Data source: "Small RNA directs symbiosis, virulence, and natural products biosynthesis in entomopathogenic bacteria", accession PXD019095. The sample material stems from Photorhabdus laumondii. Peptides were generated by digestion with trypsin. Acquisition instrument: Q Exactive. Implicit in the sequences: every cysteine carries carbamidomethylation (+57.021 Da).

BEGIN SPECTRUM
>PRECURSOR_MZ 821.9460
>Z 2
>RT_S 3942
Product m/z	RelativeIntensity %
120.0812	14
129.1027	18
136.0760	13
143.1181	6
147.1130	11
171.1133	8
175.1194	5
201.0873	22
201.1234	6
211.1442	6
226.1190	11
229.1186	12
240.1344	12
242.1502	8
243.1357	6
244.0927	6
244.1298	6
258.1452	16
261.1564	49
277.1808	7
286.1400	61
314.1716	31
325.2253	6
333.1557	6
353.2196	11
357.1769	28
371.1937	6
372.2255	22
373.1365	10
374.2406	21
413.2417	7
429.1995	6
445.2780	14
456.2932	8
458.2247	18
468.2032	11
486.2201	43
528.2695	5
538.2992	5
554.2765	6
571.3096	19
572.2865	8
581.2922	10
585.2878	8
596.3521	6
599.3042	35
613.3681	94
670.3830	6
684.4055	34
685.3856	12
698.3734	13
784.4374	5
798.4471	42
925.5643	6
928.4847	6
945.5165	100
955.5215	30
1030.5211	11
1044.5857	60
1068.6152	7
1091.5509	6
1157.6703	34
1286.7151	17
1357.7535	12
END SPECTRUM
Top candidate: DGIAELVFNAPAAINK, 99%
Chemical formula: C74H119N19O23
Cleavages seen: 12 of 15
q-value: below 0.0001
Residues whose order the peaks leave open: D1-I3, P11-A12
Peak labels: Imm-F at 120.0812 | y1-18 at 129.1027 | internal-GI-28 at 143.1181 | y1 at 147.1130 | internal-GI at 171.1133 | internal-AE at 201.0873 | internal-APA at 240.1344 | internal-GIA at 242.1502 | internal-EL at 243.1357 | y2-17 at 244.1298 | a3 at 258.1452 | y2 at 261.1564 | b3 at 286.1400 | internal-IAE at 314.1716 | internal-FNA at 333.1557 | internal-PAAI at 353.2196 | b4 at 357.1769 | internal-GIAE at 371.1937 | y3 at 374.2406 | internal-AELV at 413.2417 | y4 at 445.2780 | a5 at 458.2247 | b5 at 486.2201 | a6 at 571.3096 | b6-18 at 581.2922 | b6 at 599.3042 | y6 at 613.3681 | a7 at 670.3830 | y7 at 684.4055 | b7 at 698.3734 | y8 at 798.4471 | y9-17 at 928.4847 | y9 at 945.5165 | b10 at 1030.5211 | y10 at 1044.5857 | y11 at 1157.6703 | y12 at 1286.7151 | y13 at 1357.7535